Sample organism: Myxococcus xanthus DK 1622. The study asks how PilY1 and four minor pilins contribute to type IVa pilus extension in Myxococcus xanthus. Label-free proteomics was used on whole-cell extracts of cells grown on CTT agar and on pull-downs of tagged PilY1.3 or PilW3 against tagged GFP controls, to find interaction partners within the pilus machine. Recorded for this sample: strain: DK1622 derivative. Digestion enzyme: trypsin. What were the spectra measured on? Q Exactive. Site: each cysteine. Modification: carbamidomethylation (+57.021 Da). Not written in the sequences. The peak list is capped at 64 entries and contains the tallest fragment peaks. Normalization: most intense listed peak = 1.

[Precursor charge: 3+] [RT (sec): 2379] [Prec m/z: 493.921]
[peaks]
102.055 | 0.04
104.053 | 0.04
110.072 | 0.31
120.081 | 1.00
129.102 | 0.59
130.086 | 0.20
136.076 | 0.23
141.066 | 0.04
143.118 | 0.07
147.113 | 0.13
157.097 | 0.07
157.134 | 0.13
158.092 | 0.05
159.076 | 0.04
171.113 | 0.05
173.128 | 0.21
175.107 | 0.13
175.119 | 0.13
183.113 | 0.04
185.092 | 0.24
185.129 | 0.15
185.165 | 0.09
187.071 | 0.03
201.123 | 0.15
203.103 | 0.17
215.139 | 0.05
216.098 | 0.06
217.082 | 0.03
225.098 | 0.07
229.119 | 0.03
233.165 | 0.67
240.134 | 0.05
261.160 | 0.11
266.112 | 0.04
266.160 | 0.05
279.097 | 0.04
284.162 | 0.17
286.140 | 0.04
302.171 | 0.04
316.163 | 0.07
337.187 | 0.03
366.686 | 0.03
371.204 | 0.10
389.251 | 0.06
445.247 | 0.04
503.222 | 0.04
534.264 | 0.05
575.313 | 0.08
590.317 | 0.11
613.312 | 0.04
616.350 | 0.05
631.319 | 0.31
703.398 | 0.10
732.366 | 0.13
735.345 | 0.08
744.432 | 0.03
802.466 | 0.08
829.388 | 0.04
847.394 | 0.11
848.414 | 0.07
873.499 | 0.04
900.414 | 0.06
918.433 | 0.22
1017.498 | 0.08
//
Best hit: FITTVADTPYSHK
Estimated confidence: 99%
Chemical formula: C68H102N16O21
Theoretical neutral mass: 1478.7405 Da
Cleavages seen: 9 of 12
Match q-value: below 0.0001
Organism: Myxococcus xanthus
Neutral mass: 1478.741 Da
Residues the ladder does not order: F1-I2, S11-H12
Peak assignments: immonium H (110.07) | immonium F (120.08) | y1-H2O (129.10) | y1-NH3 (130.09) | immonium Y (136.08) | int(VA-CO) (143.12) | y1 (147.11) | int(AD-CO) (159.08) | int(VA) (171.11) | int(TV-CO) (173.13) | int(TT-CO) (175.11) | int(TV-H2O) (183.11) | int(TT-H2O) (185.09) | int(AD) (187.07) | int(TV) (201.12) | int(TT) (203.10) | int(IT) (215.14) | int(DT) (217.08) | int(SH) (225.10) | a2 (233.17) | b2 (261.16) | y2-H2O (266.16) | int(TTV-H2O) (284.16) | int(VAD) (286.14) | int(TTV) (302.17) | y5++ (316.16) | y6++ (366.69) | y3 (371.20) | b4-H2O (445.25) | y4 (534.26) | y5-H2O (613.31) | y5 (631.32) | y6 (732.37) | y7-H2O (829.39) | y7 (847.39) | y8-H2O (900.41) | y8 (918.43) | y9 (1017.50)
Likely also present: LAVLASEGVK (2+), giving b2 (185.13) | y6 (590.32) | y7 (703.40) | y8 (802.47) | y9 (873.50)